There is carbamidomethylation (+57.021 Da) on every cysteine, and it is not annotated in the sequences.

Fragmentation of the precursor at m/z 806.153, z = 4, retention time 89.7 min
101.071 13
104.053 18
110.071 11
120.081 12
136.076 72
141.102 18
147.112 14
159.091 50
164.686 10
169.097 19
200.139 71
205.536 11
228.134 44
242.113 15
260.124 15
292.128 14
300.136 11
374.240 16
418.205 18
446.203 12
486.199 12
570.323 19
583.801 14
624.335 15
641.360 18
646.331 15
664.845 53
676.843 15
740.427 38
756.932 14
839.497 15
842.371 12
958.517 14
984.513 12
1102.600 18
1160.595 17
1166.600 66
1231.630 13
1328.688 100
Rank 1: NITQIAVVMGSCTAGGAYVPAMADENIIVQK (prob. 90%)
Formula: C138H229N37O45S3
Monoisotopic mass: 3220.5930 Da
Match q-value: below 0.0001
Source protein: Methylcrotonoyl-CoA carboxylase beta chain, mitochondrial (Mccc2, Q3ULD5)
Organism: Mus musculus
Residues the ladder does not order: N1-I2, T3-I5, M9-V19, M22-A23, D24-I28, V29-Q30
Peaks accounted for: y1 = 147.112, y3 = 374.240, y8 = 958.517, y10 = 1160.595, y11 = 1231.630, y12 = 1328.688, y12^2+ = 664.845, b2 = 228.134, b5 = 570.323, b6 = 641.360, b7 = 740.427, b8 = 839.497, b6-NH3 = 624.335, a2 = 200.139, internal PA-CO = 141.102, internal PA = 169.097, internal GAY = 292.128, internal PAM = 300.136, internal PAMAD = 486.199, imm(Q) = 101.071, imm(M) = 104.053, imm(Y) = 136.076
Further peaks fit a co-eluting peptide: STAWPYFLPM(ox)LNR (2+), giving b3 = 260.124, b4 = 446.203, y5 = 646.331, y9 = 1166.600

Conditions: Sample organism: Mus musculus. The sample: material: brain lysate; extract: RNA pulldown eluate (biotin elution). The protein sample was treated with trypsin for digestion. Instrument = Q Exactive HF.